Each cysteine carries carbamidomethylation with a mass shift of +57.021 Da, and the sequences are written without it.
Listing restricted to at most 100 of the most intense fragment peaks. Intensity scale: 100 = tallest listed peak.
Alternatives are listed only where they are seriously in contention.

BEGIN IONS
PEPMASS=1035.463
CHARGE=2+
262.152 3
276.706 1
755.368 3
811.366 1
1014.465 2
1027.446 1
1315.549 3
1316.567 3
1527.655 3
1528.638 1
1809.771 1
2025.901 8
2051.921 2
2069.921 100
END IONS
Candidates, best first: {"STTPRPDNFNESTMTESR": 0.60}
Precursor neutral mass: 2068.911 Da
Fragment ions: {"262.152": "y2", "755.368": "b7", "811.366": "y7", "1315.549": "y11", "1527.655": "y13", "2069.921": "parent"}

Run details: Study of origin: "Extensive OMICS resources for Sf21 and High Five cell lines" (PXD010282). Species listed for the study: Spodoptera frugiperda and Trichoplusia ni. Recorded for this sample: strain: High Five; material: cells; extract: tryptic peptides, high pH reversed-phase prefractionated; method: MaxQuant Andromeda peak list, HCD FTMS. The peptides result from digestion with trypsin. Fragments with a clear isotope pattern were recalculated as singly charged ions.